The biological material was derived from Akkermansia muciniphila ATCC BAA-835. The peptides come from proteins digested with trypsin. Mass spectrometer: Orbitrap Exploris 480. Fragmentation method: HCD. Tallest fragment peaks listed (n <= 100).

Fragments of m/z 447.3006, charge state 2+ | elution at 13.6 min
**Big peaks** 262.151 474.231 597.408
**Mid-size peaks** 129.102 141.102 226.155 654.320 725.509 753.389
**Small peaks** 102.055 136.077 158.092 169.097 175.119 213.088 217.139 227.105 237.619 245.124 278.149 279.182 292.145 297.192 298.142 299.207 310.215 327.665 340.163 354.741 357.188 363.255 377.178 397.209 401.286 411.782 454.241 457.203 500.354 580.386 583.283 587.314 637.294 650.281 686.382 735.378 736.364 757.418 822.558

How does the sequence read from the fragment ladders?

A precursor at m/z 447.3006 with charge 2+ means a neutral mass of 892.587 Da.

y ladder from the C-terminus, baseline water + proton = 19.018:
y1 175.119: +156.101 = R
y3 401.286: +226.167 = perhaps L/I + L/I
y4 500.354: +99.068 = V
y5 597.408: +97.054 = P
y6 725.509: +128.101 = K
y7 822.558: +97.049 = P
The gap from the last y ion to the whole peptide (MH+) is 71.04, which corresponds to A

Series: b; read from: N-terminus; start: a proton (1.007):
b2 169.097: +168.090 = possibly A + P (order not shown)
b3 297.192: +128.095 = K

From these steps alone: APKPV{226.167}R.

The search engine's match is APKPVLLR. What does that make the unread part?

Gap 226.167 -> LL (226.168)
The peptide's calculated mass is 892.586 Da.

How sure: almost certain
Peak annotations: 141.10 is a2+ | 158.09 is y1-NH3+ | 169.10 is b2+ | 175.12 is y1+ | 226.16 is PK internal | 279.18 is b3-H2O+ | 297.19 is b3+ | 299.21 is y5++ | 310.22 is PVL internal | 354.74 is y6-NH3++ | 363.26 is y6++ | 401.29 is y3+ | 411.78 is y7++ | 500.35 is y4+ | 580.39 is y5-NH3+ | 597.41 is y5+ | 725.51 is y6+ | 822.56 is y7+
Looks chimeric with: KNNPEAVIPDSR (3+), giving 262.15 is y2+ | 357.19 is b3+ | 377.18 is y3+ | 454.24 is b4+ | 474.23 is y4+ | 583.28 is b5+ | 587.31 is y5+ | 654.32 is b6+ | 686.38 is y6+ | 753.39 is b7+ | 757.42 is y7+